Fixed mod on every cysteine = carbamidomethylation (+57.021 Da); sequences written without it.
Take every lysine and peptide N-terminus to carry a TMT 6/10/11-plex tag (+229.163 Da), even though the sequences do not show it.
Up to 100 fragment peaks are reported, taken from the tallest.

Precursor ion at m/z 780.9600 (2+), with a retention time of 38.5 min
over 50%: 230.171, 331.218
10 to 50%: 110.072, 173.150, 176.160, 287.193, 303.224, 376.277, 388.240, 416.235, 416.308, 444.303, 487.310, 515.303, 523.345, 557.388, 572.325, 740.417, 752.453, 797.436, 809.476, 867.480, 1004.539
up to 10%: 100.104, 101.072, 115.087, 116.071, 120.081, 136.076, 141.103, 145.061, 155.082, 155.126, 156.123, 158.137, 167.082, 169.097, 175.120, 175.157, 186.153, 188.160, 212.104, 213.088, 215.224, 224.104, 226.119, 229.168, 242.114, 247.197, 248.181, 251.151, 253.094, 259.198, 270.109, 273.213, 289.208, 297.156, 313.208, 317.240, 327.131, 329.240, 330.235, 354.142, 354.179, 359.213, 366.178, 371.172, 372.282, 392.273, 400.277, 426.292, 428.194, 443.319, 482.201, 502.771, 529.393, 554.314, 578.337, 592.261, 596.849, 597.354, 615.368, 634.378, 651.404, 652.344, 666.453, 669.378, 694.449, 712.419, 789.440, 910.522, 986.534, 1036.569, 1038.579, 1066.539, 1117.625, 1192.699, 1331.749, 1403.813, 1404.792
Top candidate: TIIHDTQFK, 90%
Molecular formula: C66[13C]8H119N15[15N]2O19
Calculated mass: 1559.9077 Da
Protein match: Titin (Ttn, A2ASS6)
Location: 25264-25272
Protein's organism: Mus musculus
Measured neutral mass: 1559.905 Da
Ions assigned: 230.171 -> intact tag, 331.218 -> b1, 444.303 -> b2, 557.388 -> b3, 752.453 -> y4, 376.277 -> y1, 809.476 -> b5, 867.480 -> y5, 110.072 -> imm(H), 523.345 -> y2, 1004.539 -> y6, 416.308 -> a2, 303.224 -> a1, 120.081 -> imm(F), 253.094 -> internal HD, 651.404 -> y3, 1038.579 -> b7, 694.449 -> b4, 529.393 -> a3, 1117.625 -> y7, 426.292 -> b2-H2O, 366.178 -> internal IHD, 251.151 -> internal IH, 101.072 -> imm(Q), 634.378 -> y3-NH3, 482.201 -> internal HDTQ, 666.453 -> a4, 910.522 -> b6, 502.771 -> y6(2+), 986.534 -> y6-H2O, 354.142 -> internal HDT

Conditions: Organism: Mus musculus. Sample conditions: material: skeletal muscle. The peptides result from digestion with trypsin. Which instrument? Q Exactive HF.